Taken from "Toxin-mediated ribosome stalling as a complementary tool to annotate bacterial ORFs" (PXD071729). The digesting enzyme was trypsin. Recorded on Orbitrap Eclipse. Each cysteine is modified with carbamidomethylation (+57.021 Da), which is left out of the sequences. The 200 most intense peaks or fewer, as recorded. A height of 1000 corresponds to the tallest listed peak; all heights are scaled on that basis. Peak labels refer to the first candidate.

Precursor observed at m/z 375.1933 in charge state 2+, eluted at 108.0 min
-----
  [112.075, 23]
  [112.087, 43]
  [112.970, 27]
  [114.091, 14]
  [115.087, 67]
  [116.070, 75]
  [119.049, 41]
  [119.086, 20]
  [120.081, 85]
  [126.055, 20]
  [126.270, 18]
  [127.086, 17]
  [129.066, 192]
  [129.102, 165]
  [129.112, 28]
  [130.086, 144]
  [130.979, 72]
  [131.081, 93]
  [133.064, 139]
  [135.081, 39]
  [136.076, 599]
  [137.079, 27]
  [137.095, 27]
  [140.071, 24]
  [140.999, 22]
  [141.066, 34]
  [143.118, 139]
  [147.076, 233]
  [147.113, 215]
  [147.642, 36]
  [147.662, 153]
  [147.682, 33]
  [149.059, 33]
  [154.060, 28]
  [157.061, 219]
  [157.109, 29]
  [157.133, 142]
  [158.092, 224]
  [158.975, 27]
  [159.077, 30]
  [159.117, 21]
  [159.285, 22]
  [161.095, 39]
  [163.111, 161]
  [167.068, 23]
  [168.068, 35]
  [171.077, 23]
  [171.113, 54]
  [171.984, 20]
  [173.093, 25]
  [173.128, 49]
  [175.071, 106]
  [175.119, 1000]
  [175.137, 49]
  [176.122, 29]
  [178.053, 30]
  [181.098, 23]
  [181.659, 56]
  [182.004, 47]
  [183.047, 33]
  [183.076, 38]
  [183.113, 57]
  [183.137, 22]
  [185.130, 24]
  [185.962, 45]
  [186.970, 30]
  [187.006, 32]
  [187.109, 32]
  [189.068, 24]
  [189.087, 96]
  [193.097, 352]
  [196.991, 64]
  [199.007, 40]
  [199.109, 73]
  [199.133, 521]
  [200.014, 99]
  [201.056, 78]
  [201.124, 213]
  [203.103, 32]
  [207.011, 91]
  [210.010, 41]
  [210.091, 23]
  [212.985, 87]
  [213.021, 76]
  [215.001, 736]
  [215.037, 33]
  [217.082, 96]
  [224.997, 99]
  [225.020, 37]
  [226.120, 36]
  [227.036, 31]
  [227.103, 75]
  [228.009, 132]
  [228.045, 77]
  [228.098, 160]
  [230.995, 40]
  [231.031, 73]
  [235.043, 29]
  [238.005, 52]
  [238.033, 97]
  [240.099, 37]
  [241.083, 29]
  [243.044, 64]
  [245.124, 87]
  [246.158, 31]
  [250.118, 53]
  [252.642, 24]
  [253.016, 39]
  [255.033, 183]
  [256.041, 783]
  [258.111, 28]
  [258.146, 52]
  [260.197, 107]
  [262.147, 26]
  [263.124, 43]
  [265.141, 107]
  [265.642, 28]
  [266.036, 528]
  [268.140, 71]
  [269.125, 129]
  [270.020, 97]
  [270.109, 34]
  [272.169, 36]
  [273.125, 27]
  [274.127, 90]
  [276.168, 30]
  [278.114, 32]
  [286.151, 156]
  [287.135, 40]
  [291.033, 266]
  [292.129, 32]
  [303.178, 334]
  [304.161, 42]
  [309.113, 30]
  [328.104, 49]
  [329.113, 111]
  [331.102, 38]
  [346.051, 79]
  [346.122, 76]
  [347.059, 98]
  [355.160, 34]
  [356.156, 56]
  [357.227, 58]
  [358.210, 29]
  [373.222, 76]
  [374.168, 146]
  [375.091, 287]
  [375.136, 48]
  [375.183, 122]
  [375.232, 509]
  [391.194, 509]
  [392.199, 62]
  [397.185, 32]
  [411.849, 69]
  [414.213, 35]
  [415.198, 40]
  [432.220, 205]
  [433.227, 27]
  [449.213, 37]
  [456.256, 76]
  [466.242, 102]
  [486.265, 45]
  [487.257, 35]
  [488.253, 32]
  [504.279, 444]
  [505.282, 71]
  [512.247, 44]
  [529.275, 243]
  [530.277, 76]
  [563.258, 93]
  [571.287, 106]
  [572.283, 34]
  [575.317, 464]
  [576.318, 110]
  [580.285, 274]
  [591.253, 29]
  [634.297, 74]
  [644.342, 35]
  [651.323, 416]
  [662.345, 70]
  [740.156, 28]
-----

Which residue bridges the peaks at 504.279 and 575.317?
A residue mass of 71.037, that of alanine (A), matches the observed gap of 71.038.

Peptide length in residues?
It contains 7 residues.

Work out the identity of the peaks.
175.119 y1, 304.161 y2, 391.194 y3, 504.279 y4, 252.642 y4++, 575.317 y5, 662.345 y6, 175.071 b2, 157.109 y1-H2O, 158.092 y1-NH3, 286.151 y2-H2O, 287.135 y2-NH3, 486.265 y4-H2O, 487.257 y4-NH3, 644.342 y6-H2O, 157.061 b2-H2O, 228.098 b3-H2O, 147.076 a2, 112.087 imm. R-NH3, 129.112 imm. R, 176.122 y1 13C, 392.199 y3 13C, 505.282 y4 13C, 576.318 y5 13C

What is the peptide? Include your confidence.
SSAISER
Estimated probability: 0.99